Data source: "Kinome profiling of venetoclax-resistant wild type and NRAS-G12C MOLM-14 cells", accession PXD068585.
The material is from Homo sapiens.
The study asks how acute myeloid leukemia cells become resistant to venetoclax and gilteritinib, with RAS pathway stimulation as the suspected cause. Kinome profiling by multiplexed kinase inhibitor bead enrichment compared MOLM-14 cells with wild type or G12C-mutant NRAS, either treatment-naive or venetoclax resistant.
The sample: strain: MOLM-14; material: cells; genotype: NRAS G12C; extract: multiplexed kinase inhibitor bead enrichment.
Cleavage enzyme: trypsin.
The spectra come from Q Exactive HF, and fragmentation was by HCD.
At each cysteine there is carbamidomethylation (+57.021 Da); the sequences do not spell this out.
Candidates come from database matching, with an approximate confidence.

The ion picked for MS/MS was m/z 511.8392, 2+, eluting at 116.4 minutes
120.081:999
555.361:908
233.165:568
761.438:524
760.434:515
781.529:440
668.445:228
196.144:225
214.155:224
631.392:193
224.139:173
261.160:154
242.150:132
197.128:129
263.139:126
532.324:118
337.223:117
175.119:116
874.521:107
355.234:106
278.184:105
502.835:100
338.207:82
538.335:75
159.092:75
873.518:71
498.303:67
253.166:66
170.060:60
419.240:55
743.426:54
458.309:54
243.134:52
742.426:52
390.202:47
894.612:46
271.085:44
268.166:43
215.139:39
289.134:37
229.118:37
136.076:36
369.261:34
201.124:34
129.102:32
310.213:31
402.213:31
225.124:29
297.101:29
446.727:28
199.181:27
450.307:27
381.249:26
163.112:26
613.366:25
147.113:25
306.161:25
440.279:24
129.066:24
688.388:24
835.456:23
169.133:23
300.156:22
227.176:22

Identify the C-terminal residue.
R = arginine.

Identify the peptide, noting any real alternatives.
QLLLPGLLR (secure)

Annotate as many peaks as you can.
555.361 = y5+; 781.529 = y7+; 668.445 = y6+; 214.155 = a2+; 224.139 = b2-H2O+; 242.150 = b2+; 337.223 = b3-H2O+; 175.119 = y1+; 355.234 = b3+; 278.184 = y5++; 502.835 = precursor-H2O++; 338.207 = b3-NH3+; 538.335 = y5-NH3+; 458.309 = y4+; 894.612 = y8+; 268.166 = int LPG; 225.124 = b2-NH3+; 450.307 = b4-H2O+; 381.249 = int LLPG